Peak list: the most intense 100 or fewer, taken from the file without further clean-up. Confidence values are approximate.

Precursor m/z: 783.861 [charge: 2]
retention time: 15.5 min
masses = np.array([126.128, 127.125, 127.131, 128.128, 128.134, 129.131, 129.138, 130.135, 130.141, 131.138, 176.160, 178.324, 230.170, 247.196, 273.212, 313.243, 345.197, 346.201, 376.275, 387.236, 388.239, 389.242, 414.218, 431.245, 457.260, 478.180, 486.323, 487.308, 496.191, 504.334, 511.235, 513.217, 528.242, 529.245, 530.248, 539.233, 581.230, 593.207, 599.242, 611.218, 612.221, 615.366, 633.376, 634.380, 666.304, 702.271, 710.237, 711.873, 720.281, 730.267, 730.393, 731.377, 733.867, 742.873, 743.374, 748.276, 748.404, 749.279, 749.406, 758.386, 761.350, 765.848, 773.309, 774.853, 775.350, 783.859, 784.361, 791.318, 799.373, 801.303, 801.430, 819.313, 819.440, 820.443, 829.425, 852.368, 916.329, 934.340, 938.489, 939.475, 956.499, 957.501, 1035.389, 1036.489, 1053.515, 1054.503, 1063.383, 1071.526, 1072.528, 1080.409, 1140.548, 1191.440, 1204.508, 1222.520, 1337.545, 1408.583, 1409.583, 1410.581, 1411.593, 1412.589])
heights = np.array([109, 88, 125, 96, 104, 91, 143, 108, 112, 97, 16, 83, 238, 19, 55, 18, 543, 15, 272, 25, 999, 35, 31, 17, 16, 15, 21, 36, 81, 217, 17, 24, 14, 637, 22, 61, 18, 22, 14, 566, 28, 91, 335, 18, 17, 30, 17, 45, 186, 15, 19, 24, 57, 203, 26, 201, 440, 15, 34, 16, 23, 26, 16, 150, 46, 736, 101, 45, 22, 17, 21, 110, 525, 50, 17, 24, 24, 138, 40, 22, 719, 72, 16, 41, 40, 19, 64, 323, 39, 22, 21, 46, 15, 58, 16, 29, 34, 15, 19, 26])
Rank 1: (tmt)-DC(triox)DHADEQK(tmt)
Match probability: 0.90
PTMs: a TMT 6/10/11-plex tag on the N-terminus, trioxidation on C2 and a TMT 6/10/11-plex tag on K9
Formula: C56[13C]8H101N15[15N]2O26S
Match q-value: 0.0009
Protein: CCHC-type zinc finger nucleic acid binding protein (Cnbp, P53996)
Protein positions: 111-119
Residues the ladder does not order: none
Fragment annotation:
376.275: y1
504.334: y2
633.376: y3
748.404: y4
819.440: y5
956.499: y6
1071.526: y7
1222.520: y8
345.197: b1
496.191: b2
611.218: b3
748.276: b4
819.313: b5
934.340: b6
1063.383: b7
1191.440: b8
486.323: y2-H2O
487.308: y2-NH3
615.366: y3-H2O
730.393: y4-H2O
731.377: y4-NH3
801.430: y5-H2O
938.489: y6-H2O
939.475: y6-NH3
1053.515: y7-H2O
1054.503: y7-NH3
1204.508: y8-H2O
478.180: b2-H2O
593.207: b3-H2O
730.267: b4-H2O
801.303: b5-H2O
916.329: b6-H2O
720.281: a4
791.318: a5
1035.389: a7
774.853: prec-H2O++
783.859: prec++
230.170: tag ion
126.128: reporter ion
127.125: reporter ion
127.131: reporter ion
128.128: reporter ion
128.134: reporter ion
129.131: reporter ion
129.138: reporter ion
130.135: reporter ion
130.141: reporter ion
131.138: reporter ion
346.201: b1 13C
612.221: b3 13C
634.380: y3 13C
749.279: b4 13C
749.406: y4 13C
775.350: prec-H2O++ 13C
784.361: prec++ 13C
820.443: y5 13C
957.501: y6 13C
1072.528: y7 13C

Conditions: The specimen is from Mus musculus. The sample: strain: C57BL/6J; material: quadriceps muscle; extract: TiO2 phosphopeptide enrichment (acetyl-lysine flow-through); sex: male; mixed groups: young, aged, aged + Corylin, pooled reference. The peptides result from digestion with trypsin. The mass spectrometer was Orbitrap Fusion Lumos.